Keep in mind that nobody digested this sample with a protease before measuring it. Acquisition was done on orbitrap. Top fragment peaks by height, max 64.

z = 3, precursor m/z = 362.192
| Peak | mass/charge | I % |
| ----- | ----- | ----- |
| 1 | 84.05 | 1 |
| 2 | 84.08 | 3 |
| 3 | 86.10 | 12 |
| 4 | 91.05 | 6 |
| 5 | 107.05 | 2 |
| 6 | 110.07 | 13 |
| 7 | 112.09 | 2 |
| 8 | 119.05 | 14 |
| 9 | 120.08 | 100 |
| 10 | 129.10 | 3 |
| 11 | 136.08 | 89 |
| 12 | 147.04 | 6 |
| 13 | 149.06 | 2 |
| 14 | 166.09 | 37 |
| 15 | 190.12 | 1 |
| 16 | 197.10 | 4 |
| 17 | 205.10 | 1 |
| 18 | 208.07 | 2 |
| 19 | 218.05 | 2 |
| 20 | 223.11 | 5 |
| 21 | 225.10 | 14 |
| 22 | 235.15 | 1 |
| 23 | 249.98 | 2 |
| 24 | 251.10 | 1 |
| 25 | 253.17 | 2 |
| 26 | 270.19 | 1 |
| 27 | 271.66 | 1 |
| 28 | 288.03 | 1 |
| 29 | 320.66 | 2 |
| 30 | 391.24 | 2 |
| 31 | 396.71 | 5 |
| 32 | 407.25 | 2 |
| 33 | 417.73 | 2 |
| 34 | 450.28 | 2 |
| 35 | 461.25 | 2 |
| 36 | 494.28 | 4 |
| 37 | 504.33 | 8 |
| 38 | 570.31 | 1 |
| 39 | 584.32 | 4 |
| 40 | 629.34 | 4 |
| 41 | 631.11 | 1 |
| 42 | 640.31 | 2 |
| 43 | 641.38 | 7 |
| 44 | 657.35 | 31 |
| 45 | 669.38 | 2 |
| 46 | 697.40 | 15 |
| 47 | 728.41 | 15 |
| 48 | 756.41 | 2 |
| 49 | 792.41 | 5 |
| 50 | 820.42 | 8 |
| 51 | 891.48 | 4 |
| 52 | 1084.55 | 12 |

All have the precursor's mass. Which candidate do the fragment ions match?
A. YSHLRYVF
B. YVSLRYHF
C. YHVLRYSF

A fits best. For the b and y ions, the match counts are 8 for A, 2 for B and 3 for C.

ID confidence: firm, 99%
Annotated peaks:
166.09 → y1
584.32 → y4
697.40 → y5
417.73 → y6(2+)
461.25 → y7(2+)
251.10 → b2
657.35 → b5
820.42 → b6
640.31 → b5-NH3
320.66 → b5-NH3(2+)
223.11 → a2
792.41 → a6
1084.55 → parent
197.10 → internal SH-CO
225.10 → internal SH
270.19 → internal LR
407.25 → internal HLR
494.28 → internal SHLR
570.31 → internal HLRY
86.10 → imm L/I
110.07 → imm H
112.09 → imm R-NH3
120.08 → imm F
136.08 → imm Y